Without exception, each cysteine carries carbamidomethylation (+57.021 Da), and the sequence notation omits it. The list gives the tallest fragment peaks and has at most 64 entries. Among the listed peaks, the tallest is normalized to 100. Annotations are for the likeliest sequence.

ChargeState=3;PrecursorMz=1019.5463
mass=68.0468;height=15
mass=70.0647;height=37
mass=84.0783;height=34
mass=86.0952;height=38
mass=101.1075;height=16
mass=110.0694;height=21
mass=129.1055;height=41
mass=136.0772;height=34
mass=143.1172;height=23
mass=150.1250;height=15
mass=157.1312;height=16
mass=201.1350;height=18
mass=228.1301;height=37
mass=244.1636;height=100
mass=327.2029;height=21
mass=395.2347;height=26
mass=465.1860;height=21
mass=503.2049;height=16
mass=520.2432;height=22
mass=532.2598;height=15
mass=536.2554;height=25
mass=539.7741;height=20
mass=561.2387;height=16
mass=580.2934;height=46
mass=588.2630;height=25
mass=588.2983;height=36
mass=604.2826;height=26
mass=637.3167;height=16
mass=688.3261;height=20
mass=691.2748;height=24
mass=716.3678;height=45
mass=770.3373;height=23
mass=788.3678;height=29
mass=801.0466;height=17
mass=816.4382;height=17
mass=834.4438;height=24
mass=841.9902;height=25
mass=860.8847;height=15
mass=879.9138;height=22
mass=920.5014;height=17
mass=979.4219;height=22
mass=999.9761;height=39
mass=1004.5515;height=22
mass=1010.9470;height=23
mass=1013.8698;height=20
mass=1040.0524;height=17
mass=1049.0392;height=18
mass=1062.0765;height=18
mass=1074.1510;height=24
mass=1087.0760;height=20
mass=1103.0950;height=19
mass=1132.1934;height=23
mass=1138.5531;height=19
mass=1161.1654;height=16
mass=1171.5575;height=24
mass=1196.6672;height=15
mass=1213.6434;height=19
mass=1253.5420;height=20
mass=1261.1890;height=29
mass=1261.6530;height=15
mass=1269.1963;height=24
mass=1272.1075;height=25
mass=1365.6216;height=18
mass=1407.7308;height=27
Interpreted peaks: y(2) 244.1636, y(11)(2+) 637.3167, y(23)(2+) 1269.1963, b(2) 228.1301, b(4) 520.2432, b(15)(2+) 841.9902, b(19)(2+) 1062.0765, b(22)(2+) 1196.6672, b(23)(2+) 1261.1890, y(19)-17(2+) 1040.0524, b(4)-17 503.2049, b(6)-18 716.3678, b(20)-17(2+) 1103.0950, p-17(3+) 1013.8698, immonium P 70.0647, immonium L/I 86.0952, immonium K 101.1075, immonium H 110.0694, immonium Y 136.0772
Best candidate: LNYELTVKPVILGLETDHSVVAEYEPK [good]
Modified residues: none
Monoisotopic mass: 3055.6118 Da
Error: +1.7 ppm
Bond coverage: 8 of 26
Precursor neutral mass: 3055.617 Da

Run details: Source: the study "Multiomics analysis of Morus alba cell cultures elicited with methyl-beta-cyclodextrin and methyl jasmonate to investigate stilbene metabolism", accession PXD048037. Organism of origin: Morus alba. Recorded for this sample: material: suspension culture cells; extract: total protein, phenol extraction, tryptic digest; time: 24 h. Protease used: trypsin. Acquired on 6550 iFunnel Q-TOF LC/MS with CID.